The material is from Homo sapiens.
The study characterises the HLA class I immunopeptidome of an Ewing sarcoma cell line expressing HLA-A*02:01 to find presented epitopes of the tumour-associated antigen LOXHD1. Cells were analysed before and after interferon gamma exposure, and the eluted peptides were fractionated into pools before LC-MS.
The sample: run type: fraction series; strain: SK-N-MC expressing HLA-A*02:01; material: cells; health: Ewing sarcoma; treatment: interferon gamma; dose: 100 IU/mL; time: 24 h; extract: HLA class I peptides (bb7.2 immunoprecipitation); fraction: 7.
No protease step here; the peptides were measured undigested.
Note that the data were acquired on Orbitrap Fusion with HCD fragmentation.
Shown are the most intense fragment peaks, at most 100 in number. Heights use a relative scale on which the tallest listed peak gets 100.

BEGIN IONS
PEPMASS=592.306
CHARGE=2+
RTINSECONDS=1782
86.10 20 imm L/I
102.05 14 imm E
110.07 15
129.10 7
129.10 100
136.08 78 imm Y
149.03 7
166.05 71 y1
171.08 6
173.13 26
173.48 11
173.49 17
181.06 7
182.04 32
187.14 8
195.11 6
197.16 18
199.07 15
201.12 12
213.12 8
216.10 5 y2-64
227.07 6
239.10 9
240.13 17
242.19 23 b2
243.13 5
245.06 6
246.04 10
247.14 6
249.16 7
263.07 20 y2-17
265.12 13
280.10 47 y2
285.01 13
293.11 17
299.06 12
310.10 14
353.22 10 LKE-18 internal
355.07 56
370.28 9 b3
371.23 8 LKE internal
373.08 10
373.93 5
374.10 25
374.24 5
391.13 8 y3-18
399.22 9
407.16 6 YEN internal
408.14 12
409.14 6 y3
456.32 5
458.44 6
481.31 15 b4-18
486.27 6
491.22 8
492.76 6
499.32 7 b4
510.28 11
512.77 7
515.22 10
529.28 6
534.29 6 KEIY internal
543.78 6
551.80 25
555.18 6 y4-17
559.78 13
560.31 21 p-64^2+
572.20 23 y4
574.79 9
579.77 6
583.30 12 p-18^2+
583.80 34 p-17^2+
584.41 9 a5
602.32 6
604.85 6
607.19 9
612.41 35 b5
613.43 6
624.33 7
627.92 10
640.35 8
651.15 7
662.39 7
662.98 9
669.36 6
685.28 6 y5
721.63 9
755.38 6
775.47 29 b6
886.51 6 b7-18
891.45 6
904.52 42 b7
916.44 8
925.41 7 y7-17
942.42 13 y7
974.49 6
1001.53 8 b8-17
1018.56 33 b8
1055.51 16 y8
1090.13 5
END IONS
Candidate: KLKEIYENM[Oxidation] (confidence 0.99)
Modifications: oxidation on M9; Chemical formula: C52H86N12O17S; Monoisotopic mass: 1182.5955 Da; Bonds covered: 8 of 8; Protein: 26S proteasome non-ATPase regulatory subunit 2 (PSMD2, Q13200); Residues: 105-113; Measured neutral mass: 1182.597 Da